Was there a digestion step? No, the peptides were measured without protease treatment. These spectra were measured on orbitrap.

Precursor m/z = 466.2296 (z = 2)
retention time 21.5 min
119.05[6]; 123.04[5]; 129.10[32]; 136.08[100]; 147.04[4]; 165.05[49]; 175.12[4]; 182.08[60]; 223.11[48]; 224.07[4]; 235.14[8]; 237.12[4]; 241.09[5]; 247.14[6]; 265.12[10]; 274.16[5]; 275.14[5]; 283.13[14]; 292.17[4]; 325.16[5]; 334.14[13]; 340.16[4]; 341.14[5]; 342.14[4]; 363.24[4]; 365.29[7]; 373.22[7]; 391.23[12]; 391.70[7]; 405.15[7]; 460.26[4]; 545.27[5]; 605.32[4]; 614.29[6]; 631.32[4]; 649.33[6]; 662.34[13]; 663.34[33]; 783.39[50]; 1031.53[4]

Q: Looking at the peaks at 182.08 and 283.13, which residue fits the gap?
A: Taking the difference yields 101.05, in agreement with threonine (T), residue mass 101.05.

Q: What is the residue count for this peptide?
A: Length: 8 residues.

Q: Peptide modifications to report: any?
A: No, there is none to report.

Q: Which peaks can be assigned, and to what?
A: y1 at 182.08, y2 at 283.13, b2 at 292.17, b3 at 391.23, b6 at 649.33, y2-18 at 265.12, b2-18 at 274.16, b2-17 at 275.14, b3-18 at 373.22, b5-17 at 545.27, b6-18 at 631.32, a3 at 363.24, imm(Y) at 136.08

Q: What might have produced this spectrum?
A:
1. KYVNGSTY: 99%

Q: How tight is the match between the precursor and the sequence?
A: Compared with the calculated m/z (466.2296), the error amounts to -0.1 ppm.

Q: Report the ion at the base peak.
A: At m/z 136.08 the ion is imm(Y), which denotes the immonium ion of tyrosine.

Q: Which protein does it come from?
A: Pre-mRNA-processing-splicing factor 8 (PRPF8, Q6P2Q9), residues 218 to 225.